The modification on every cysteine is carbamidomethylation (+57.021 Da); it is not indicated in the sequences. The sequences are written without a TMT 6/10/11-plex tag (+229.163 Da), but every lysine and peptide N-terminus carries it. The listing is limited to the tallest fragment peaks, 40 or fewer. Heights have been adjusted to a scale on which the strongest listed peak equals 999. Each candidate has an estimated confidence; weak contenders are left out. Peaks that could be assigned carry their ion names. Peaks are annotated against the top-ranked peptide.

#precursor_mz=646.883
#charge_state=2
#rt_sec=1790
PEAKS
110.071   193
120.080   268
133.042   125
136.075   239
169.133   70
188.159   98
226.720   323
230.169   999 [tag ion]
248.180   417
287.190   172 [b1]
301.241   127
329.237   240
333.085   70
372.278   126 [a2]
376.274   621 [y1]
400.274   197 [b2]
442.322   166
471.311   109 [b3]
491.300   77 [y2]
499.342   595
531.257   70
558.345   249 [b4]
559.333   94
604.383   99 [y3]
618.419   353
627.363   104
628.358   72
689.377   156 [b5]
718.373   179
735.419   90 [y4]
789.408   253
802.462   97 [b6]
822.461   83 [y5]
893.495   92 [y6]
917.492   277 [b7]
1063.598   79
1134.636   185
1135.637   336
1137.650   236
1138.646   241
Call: GLASMLDK
P(correct): 99%
PTMs: only the fixed ones
Molecular formula: C51[13C]8H103N11[15N]2O16S
Explained intensity: 40%
Backbone bonds with an ion: 7 of 7
Order taken from the database: none

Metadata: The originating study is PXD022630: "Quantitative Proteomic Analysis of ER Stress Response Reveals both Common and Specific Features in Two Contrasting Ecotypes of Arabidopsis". Taxon: Arabidopsis thaliana. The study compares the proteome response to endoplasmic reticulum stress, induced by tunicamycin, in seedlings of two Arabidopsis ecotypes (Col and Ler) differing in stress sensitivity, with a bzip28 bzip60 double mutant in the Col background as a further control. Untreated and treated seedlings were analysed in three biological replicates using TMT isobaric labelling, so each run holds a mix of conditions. Recorded for this sample: material: whole seedlings. The protease here was trypsin. Data were collected with HCD fragmentation on Q Exactive.